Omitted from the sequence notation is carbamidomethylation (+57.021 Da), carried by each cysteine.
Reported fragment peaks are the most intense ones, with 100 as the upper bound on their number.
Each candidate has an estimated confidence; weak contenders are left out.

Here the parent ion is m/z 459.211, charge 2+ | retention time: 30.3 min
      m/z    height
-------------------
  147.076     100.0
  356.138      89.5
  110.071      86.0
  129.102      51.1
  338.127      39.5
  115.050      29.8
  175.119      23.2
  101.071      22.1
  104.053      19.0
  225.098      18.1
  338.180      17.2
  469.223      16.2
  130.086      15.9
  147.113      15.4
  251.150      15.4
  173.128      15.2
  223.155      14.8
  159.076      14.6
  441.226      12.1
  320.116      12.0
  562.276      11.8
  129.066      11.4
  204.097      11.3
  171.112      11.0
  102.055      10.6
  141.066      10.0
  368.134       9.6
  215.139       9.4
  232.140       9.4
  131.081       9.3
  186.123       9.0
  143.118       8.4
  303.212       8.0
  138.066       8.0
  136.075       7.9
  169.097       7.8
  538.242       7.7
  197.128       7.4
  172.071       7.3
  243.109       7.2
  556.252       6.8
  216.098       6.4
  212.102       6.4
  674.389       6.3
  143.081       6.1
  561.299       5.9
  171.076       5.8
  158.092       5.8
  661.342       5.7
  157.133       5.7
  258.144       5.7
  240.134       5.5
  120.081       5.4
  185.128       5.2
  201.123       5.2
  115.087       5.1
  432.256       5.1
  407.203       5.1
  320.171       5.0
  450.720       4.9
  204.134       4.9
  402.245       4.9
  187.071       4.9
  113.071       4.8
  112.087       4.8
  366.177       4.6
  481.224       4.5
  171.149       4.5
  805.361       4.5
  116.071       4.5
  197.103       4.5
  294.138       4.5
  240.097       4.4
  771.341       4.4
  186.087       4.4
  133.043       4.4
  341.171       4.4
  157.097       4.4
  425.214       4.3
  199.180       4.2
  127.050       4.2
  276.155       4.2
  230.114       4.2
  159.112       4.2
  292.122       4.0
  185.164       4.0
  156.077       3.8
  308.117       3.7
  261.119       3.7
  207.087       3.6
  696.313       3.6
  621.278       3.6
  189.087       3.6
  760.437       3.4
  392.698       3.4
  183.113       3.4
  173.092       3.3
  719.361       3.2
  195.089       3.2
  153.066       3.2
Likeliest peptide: MSHISTGGGA, probability 0.99
Modifications: none
Elemental formula: C36H60N12O14S
Calculated monoisotopic mass: 916.4073 Da
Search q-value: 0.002
Measured neutral mass: 916.407 Da
Termini: one end was not made by the enzyme
Order taken from the database: M1-H3, G9-A10
Ions assigned: M immonium at 104.053, H immonium at 110.071, y(2)-H2O at 129.066, y(2) at 147.076, GGG internal at 172.071, y(3)-H2O at 186.087, y(3) at 204.097, TGG internal at 216.098, y(4)-H2O at 243.109, y(4) at 261.119, SHI-H2O internal at 320.171, b(3)-H2O at 338.127, SHI internal at 338.180, y(8)-H2O^2 at 341.171, b(3) at 356.138, SHIS internal at 425.214, a(4) at 441.226, b(4) at 469.223, b(5)-H2O at 538.242, b(5) at 556.252, y(7) at 562.276, b(7)-H2O at 696.313, b(8) at 771.341

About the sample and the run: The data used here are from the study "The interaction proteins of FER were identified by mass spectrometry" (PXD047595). Species sampled: Arabidopsis thaliana. Recorded for this sample: genotype: FER-GFP transgenic; treatment: FER-GFP pull-down. The proteins were cleaved with trypsin. Instrument: Q Exactive Plus, HCD.